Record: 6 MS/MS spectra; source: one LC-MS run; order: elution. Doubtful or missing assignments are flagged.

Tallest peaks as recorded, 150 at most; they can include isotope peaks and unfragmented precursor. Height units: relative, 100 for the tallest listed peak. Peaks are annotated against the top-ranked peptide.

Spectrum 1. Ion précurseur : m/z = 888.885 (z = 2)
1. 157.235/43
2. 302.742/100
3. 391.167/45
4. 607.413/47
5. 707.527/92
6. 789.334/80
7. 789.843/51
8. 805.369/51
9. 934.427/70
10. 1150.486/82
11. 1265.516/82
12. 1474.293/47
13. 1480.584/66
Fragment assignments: 805.369 is y9; 934.427 is y10; 1150.486 is y12; 1265.516 is y13; 1480.584 is y15; 789.334 is y16++; 789.843 is y16++ M+1
Proposed sequence: GAAPSQDSEESGAAADSAR - highly likely
Elemental formula: C68H109N23O33

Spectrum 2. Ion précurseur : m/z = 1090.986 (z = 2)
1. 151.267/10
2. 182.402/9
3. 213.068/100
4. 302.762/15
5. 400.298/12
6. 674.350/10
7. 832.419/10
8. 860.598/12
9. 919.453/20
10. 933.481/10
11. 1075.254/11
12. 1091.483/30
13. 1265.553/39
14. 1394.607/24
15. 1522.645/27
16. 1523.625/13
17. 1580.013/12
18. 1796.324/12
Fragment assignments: 674.350 is y8; 832.419 is y10; 919.453 is y11; 1265.553 is y15; 1394.607 is y16; 1522.645 is y18
Proposed sequence: VTASGNEGAESSGDSGTGGGGGTLR - highly likely
Elemental formula: C83H137N29O40

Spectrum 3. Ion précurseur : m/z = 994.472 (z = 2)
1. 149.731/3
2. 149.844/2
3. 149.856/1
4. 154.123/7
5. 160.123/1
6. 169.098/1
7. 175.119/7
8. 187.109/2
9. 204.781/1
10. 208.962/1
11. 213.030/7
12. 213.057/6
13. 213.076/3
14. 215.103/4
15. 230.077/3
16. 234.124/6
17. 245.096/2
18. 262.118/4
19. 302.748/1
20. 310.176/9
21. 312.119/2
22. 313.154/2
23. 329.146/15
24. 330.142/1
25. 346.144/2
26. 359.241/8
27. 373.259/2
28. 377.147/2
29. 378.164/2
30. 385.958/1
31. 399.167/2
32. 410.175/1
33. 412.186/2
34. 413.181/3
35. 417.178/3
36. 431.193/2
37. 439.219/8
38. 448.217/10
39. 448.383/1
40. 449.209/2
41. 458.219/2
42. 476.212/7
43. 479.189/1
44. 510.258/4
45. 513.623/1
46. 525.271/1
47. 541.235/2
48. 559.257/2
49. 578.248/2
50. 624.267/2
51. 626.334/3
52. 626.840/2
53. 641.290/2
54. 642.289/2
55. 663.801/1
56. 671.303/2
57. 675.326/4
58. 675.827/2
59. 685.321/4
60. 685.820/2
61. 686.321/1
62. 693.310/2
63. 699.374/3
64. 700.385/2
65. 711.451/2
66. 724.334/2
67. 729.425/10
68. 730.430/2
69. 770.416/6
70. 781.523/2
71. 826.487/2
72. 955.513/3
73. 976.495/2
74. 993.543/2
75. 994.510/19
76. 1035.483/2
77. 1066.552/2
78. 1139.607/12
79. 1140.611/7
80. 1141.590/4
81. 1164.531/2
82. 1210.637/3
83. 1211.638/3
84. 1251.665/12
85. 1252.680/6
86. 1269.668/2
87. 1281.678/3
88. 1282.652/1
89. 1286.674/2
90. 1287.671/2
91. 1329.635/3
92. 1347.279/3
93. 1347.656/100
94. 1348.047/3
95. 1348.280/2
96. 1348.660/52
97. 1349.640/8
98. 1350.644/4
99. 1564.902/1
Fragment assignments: none made
Proposed sequence: unidentified

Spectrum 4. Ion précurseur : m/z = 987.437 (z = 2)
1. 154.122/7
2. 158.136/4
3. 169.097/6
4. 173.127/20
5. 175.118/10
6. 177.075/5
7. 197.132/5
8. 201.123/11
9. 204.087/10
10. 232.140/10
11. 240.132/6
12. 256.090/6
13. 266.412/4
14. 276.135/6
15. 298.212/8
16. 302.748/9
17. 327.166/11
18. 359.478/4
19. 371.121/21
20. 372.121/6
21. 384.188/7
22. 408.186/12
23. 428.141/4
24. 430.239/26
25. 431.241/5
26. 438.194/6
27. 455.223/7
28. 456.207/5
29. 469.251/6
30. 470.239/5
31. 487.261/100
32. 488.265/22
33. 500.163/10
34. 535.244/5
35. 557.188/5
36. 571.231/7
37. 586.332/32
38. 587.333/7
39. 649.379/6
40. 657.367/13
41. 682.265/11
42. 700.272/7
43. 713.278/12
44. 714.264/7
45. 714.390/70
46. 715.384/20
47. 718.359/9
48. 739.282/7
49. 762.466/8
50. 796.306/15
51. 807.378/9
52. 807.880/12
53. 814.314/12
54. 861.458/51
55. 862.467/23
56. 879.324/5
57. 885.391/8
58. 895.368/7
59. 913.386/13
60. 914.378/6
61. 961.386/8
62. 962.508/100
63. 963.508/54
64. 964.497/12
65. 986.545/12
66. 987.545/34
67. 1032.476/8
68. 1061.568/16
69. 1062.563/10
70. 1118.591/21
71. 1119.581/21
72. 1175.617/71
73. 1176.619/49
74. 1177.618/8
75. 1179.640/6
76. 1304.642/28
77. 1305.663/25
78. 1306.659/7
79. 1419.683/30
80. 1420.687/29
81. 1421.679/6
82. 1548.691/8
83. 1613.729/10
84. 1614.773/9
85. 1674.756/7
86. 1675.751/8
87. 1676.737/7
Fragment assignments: none made
Proposed sequence: unassigned

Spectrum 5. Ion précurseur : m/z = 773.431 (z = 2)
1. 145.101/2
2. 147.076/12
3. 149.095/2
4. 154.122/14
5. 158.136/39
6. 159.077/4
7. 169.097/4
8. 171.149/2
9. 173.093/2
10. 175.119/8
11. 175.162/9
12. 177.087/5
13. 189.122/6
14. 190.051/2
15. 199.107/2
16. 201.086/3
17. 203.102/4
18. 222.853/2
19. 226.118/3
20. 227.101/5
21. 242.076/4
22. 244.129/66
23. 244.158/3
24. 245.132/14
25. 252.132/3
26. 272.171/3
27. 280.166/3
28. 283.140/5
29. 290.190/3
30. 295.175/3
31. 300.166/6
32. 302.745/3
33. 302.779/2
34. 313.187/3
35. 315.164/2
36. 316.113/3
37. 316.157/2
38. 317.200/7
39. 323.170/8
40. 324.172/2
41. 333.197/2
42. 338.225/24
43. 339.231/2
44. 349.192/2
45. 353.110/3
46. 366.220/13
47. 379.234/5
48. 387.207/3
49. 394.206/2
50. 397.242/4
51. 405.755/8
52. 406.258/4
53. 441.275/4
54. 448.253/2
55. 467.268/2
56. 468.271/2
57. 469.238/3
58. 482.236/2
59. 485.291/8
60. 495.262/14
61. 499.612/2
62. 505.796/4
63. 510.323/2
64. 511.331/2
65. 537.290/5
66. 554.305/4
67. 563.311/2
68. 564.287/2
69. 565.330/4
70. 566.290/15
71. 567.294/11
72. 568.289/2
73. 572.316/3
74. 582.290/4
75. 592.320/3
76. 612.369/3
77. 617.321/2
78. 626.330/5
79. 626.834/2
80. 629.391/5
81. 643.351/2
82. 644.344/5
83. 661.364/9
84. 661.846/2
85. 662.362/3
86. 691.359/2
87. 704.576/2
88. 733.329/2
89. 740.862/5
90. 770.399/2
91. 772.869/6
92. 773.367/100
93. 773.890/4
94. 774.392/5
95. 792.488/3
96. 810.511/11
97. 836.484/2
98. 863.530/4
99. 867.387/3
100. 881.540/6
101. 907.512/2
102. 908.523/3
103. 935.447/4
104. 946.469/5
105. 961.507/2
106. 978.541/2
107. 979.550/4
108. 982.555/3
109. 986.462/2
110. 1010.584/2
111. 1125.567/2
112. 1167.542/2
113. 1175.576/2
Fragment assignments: none made
Proposed sequence: none found

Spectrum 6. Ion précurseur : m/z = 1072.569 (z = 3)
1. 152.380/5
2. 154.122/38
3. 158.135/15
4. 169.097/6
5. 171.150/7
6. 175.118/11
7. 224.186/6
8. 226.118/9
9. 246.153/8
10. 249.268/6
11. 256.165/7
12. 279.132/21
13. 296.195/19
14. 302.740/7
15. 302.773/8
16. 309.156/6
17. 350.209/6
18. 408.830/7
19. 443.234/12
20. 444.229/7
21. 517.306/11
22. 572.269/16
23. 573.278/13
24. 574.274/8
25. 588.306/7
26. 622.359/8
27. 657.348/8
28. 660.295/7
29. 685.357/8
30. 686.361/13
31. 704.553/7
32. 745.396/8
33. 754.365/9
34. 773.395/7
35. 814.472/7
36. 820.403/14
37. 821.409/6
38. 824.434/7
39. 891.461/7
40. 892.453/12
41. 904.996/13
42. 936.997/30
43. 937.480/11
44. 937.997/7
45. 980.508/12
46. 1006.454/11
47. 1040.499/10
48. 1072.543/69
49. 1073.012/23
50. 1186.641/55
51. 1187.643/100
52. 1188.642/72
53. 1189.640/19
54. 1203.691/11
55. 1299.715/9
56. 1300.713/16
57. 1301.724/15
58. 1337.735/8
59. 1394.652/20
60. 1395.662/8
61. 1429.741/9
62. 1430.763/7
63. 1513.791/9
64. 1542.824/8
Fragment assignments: none made
Proposed sequence: no reliable match

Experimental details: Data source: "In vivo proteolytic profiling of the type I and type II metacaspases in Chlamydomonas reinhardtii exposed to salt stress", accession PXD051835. This sample is of Chlamydomonas reinhardtii origin. The protease here was trypsin. Fragmentation by HCD; spectra measured on Q Exactive HF.